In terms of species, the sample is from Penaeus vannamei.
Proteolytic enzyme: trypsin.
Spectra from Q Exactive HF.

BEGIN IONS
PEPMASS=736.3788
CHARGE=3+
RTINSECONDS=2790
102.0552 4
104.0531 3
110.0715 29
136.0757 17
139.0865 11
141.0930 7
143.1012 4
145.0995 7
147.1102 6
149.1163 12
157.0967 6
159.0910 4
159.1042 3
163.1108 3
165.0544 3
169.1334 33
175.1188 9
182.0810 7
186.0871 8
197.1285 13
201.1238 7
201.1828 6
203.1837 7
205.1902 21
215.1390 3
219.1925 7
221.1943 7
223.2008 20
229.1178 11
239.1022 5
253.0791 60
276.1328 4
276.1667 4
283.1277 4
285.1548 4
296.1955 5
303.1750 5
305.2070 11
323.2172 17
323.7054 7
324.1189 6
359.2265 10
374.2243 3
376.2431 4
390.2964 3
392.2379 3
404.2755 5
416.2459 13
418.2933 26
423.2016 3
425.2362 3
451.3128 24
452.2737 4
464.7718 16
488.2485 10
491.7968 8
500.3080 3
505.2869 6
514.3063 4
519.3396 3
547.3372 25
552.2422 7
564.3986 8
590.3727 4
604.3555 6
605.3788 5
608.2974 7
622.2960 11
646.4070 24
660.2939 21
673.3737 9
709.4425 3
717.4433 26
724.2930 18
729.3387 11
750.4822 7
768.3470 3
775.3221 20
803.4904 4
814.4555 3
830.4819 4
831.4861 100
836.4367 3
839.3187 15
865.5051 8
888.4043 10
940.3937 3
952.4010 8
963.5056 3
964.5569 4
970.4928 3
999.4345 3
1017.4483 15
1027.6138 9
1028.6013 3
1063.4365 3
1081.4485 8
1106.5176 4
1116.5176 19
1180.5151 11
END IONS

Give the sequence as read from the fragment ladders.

The precursor at m/z 736.3788, charge 3+, has a neutral mass of 2206.115 Da.

y series (read from the C-terminus; start 19.018, water plus a proton):
y1 175.1188: +156.1010 = R
y2 276.1667: +101.0479 = T
y3 423.2016: +147.0349 = M(+15.99)
y4 552.2422: +129.0406 = E
y6 724.2930: +172.0508 = maybe D + G; order not shown
y7 839.3187: +115.0257 = D
y8 952.4010: +113.0823 = L/I
y9 1081.4485: +129.0475 = E
y10 1180.5151: +99.0666 = V
Mass difference, last y ion to MH+: 1026.61 = an unassigned stretch

The b ions, taken from the N-terminus, build up from a proton (1.007):
b1 418.2933: +417.2860 = L/I with the terminal +304.21
b2 547.3372: +129.0439 = E
b3 646.4070: +99.0698 = V
b4 717.4433: +71.0363 = A
b5 831.4861: +114.0428 = N
b7 1027.6138: +196.1277 = maybe P + V; order not shown

That gives (itraq8)-LEVAN<196.1277>VELD<172.0508>EM(ox)TR; these steps do not settle the rest. I and L are not distinguished.

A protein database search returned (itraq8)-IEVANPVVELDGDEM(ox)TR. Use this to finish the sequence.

196.1277: PV, 196.121 by calculation
172.0508: GD, 172.048 by calculation
Whole peptide: calculated 2206.109 Da, measured 2206.115.

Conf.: very strong, 99%
Annotated peaks: y1 at 175.1188 | y2 at 276.1667 | y3 at 423.2016 | y4 at 552.2422 | y6 at 724.2930 | y7 at 839.3187 | y8 at 952.4010 | y9 at 1081.4485 | y10 at 1180.5151 | b1 at 418.2933 | b2 at 547.3372 | b3 at 646.4070 | b4 at 717.4433 | b5 at 831.4861 | b7 at 1027.6138 | y4-CH4SO at 488.2485 | y6-CH4SO at 660.2939 | y7-CH4SO at 775.3221 | y8-CH4SO at 888.4043 | y9-CH4SO at 1017.4483 | y9-H2O at 1063.4365 | y10-CH4SO at 1116.5176 | b5-NH3 at 814.4555 | a2 at 519.3396 | a5 at 803.4904 | internal VAN at 285.1548 | internal PVV at 296.1955 | internal PVVE at 425.2362 | imm E at 102.0552 | imm M at 104.0531